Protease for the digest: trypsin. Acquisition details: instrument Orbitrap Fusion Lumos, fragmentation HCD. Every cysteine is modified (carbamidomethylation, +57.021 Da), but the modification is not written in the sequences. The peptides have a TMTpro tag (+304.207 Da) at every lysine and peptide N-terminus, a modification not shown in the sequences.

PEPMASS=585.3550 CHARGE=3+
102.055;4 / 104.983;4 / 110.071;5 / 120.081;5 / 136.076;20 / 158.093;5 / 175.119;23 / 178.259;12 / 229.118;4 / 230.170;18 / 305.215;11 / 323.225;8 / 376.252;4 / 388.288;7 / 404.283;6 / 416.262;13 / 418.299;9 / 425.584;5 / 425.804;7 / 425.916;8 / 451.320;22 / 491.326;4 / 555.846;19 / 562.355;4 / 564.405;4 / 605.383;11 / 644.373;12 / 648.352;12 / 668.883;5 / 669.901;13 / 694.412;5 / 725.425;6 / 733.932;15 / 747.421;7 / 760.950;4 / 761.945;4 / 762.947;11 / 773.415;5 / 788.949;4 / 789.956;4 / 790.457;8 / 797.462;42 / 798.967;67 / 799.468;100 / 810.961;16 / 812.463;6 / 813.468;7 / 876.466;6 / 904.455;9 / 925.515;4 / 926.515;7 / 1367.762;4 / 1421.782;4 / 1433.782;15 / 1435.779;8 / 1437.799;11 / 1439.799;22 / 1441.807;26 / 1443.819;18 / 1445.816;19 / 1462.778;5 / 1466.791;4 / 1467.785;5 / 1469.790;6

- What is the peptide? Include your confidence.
    LKMEVEQLR (99%)

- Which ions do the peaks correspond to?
  175.119 y1 | 416.262 y3 | 644.373 y5 | 773.415 y6 | 904.455 y7 | 668.883 y8^2+ | 418.299 b1 | 425.804 b2^2+ | 491.326 b3^2+ | 555.846 b4^2+ | 605.383 b5^2+ | 669.901 b6^2+ | 733.932 b7^2+ | 158.093 y1-17 | 102.055 immonium E | 305.215 cleaved tag

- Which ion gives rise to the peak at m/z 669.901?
  Assignment for m/z 669.901: b6^2+, i.e. the first 6 residues (LKMEVE), charge 2+.

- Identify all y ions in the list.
  y1, y3, y5, y6, y7 and y8.

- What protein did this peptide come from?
  Guanine nucleotide-binding protein G(I)/G(S)/G(O) subunit gamma-11 (Gng11, P61953), residues 15 to 23.